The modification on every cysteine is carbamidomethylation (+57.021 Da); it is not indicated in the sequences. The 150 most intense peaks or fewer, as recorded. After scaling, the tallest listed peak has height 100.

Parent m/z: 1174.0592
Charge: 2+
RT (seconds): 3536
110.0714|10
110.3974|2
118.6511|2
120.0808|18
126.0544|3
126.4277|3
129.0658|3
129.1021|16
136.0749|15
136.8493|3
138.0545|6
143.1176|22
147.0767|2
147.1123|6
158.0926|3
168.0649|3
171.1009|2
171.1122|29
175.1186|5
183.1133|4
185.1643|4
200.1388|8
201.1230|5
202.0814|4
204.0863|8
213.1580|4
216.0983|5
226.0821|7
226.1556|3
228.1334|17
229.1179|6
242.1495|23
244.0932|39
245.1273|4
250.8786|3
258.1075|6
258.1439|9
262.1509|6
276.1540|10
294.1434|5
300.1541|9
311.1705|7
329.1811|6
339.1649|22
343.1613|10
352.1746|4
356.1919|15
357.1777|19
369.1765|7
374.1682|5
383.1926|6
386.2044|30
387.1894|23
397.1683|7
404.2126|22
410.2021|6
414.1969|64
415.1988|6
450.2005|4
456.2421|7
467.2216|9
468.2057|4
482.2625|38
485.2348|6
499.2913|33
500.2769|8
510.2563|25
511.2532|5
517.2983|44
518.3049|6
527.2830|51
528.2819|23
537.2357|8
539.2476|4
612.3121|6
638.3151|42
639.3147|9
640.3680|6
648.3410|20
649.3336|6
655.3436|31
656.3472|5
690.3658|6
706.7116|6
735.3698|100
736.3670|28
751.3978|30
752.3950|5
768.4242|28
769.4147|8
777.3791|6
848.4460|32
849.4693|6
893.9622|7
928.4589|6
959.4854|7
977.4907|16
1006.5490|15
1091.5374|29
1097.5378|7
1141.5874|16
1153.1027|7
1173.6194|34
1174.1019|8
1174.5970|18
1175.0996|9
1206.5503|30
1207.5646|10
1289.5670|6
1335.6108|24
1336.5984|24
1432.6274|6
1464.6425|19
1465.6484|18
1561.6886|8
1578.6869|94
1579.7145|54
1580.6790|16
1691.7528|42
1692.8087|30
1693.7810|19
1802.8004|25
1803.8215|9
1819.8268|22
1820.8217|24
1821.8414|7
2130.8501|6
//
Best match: AVENIQINEEDNEISMLQEK isolated at M+1
Conf.: 90%
Alternatives: none
Chemical formula: C97H160N26O39S | Calculated monoisotopic mass: 2345.1057 Da | Intensity explained: 69% | Taxon: Homo sapiens | Observed mass: 2346.104 Da (M+1 peak)
Ions assigned:
ion	m/z
y1-H2O	129.1021
a2	143.1176
y1	147.1123
b2	171.1122
internal IS-H2O	183.1133
internal NI-CO	200.1388
internal IS	201.1230
internal EN-CO	216.0983
internal EN-H2O	226.0821
internal NI	228.1334
internal VE	229.1179
internal IQ	242.1495
internal EN	244.0932
internal QE	258.1075
y2-H2O	258.1439
y2	276.1540
b3	300.1541
internal ENI-H2O	339.1649
internal VEN	343.1613
internal NIQ	356.1919
internal ENI	357.1777
y3-H2O	386.2044
y3-NH3	387.1894
b4-NH3	397.1683
y3	404.2126
b4	414.1969
b4 iso1	415.1988
internal VENI	456.2421
internal ENIQ	485.2348
y4-H2O	499.2913
y4-NH3	500.2769
b5-NH3	510.2563
y4	517.2983
y4 iso1	518.3049
b5	527.2830
b5 iso1	528.2819
b6-NH3	638.3151
b6-NH3 iso1	639.3147
y5	648.3410
b6	655.3436
b6 iso1	656.3472
y6	735.3698
y6 iso1	736.3670
b7-NH3	751.3978
b7-NH3 iso1	752.3950
b7	768.4242
y7	848.4460
y8-H2O	959.4854
y8	977.4907
y9	1091.5374
y10	1206.5503
y11	1335.6108
y12	1464.6425
y12 iso1	1465.6484
y13-NH3	1561.6886
y13	1578.6869
y14	1691.7528
y15-NH3	1802.8004
y15	1819.8268
y15 iso1	1820.8217

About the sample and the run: Material from Homo sapiens was analysed. Protein digestion was performed with trypsin. Fragment ions were generated by HCD.